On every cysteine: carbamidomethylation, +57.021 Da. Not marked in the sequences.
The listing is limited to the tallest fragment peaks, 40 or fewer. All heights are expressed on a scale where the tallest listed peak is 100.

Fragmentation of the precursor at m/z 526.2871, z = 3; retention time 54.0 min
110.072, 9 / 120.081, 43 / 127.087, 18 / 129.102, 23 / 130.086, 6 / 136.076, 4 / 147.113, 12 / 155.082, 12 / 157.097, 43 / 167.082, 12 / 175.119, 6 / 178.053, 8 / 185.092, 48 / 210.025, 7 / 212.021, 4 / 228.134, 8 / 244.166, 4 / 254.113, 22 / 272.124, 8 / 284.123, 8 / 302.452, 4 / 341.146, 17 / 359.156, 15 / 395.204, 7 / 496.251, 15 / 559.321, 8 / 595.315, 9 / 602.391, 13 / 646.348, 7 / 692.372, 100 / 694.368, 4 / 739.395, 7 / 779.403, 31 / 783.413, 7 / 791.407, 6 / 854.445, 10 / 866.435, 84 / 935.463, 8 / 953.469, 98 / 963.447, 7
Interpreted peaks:
mz,ion
175.119,y1 +R
395.204,y3 +GY
496.251,y4 +T
595.315,y5 +V
692.372,y6 +P
779.403,y7 +S
866.435,y8 +S
953.469,y9 +S
739.395,y13^2
935.463,y9-H2O
157.097,PS-CO internal
167.082,PS-H2O internal
185.092,PS internal
254.113,PSS-H2O internal
272.124,PSS internal
359.156,PSSS internal
136.076,Y immonium
Best candidate: VKWLPSSSPVTGYR
Match probability: 98%
PTMs: none | Molecular formula: C73H113N19O20 | Mass error: -0.9 ppm | Bonds covered: 9 of 13 | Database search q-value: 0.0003 | Protein: Fibronectin (FN1, P02751) | Position in protein: 1651-1664 | Species: Homo sapiens | Measured neutral mass: 1575.839 Da | Residues whose order the peaks leave open: K2-P5, G12-Y13

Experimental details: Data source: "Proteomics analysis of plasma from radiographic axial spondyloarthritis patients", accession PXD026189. organism=Homo sapiens. Plasma proteomics of biologic-naive axial spondyloarthritis patients before and during treatment with the TNF inhibitor adalimumab, sampled at baseline, day 3-5, week 2 and week 14. Patients were classified as responders or non-responders by ASAS20 at week 14 to find markers of treatment effect and response. The peptides come from proteins digested with trypsin. Analysis was carried out on Q Exactive HF.